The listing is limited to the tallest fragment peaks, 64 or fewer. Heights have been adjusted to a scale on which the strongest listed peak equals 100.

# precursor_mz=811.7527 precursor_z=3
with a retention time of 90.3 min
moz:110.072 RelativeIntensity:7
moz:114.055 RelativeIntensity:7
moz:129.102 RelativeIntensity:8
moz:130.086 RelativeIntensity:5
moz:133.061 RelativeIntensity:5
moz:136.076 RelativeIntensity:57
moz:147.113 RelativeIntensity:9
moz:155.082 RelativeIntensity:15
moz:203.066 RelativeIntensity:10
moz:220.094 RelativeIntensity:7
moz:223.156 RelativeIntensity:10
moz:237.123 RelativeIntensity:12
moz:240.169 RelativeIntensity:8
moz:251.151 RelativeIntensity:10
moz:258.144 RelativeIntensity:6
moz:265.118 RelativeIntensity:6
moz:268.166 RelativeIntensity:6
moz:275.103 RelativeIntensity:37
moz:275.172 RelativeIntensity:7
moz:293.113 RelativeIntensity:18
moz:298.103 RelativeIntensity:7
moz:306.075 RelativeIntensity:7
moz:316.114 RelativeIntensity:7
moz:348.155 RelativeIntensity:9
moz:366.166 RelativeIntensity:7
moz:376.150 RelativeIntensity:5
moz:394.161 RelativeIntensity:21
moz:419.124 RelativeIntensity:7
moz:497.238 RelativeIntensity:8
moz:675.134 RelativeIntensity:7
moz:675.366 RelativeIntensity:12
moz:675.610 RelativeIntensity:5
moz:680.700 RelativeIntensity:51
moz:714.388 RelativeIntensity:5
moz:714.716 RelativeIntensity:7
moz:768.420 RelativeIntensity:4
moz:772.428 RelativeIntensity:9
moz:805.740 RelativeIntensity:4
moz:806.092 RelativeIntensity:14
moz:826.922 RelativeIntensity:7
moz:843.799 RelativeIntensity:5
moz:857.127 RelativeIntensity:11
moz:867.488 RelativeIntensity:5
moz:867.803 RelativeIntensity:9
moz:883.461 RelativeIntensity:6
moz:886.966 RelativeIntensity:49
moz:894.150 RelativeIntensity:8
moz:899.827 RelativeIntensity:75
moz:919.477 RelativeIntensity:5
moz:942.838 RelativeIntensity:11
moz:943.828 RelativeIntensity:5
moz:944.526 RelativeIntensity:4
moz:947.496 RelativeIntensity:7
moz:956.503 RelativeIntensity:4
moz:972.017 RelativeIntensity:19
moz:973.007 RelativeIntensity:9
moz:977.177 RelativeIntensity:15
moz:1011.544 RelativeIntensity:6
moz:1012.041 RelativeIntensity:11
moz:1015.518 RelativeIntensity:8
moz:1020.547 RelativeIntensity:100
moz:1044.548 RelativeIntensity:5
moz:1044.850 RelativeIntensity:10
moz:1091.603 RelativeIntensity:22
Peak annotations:
y1-H2O+	129.10
y1-NH3+	130.09
immonium Y	136.08
y1+	147.11
int. PG	155.08
int. DS	203.07
y2-NH3+	258.14
a2+	265.12
int. PGI	268.17
b2-H2O+	275.10
y2+	275.17
b2+	293.11
a3+	366.17
b3-H2O+	376.15
b3+	394.16
int. PGIGGD	497.24
y20+++	680.70
y14++	772.43
parent-H2O+++	805.74
y17++	886.97
y19++	972.02
y20-H2O++	1011.54
y20-NH3++	1012.04
y20++	1020.55
Proposed sequence: (ac)-SYTPGIGGDSAQLAQRISSNIQK
Assignment confidence: highly likely
Modifications: acetylation on the N-terminus
Molecular formula: C103H169N31O37
Calculated mass: 2432.2296 Da
Explained intensity: 55%
Bonds covered: 7 of 22
Protein match: Syntaxin-7 (Stx7, O70439)
Protein positions: 2-24
Organism: Mus musculus
Order not fixed by the main ion series: S1-Y2, G5-I6, G7-D9, S10-I21

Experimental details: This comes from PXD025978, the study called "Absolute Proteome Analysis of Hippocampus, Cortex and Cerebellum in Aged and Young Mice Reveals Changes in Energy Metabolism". Sample organism: Mus musculus. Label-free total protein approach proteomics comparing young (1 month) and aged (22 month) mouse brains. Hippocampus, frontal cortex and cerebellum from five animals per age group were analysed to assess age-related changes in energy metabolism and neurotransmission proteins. Experimental condition: strain: C57BL/10J; extract: SDS lysate, MED FASP LysC and trypsin digest. Digestion of the proteins employed trypsin. Fragment spectra were generated by HCD and measured on Q Exactive HF.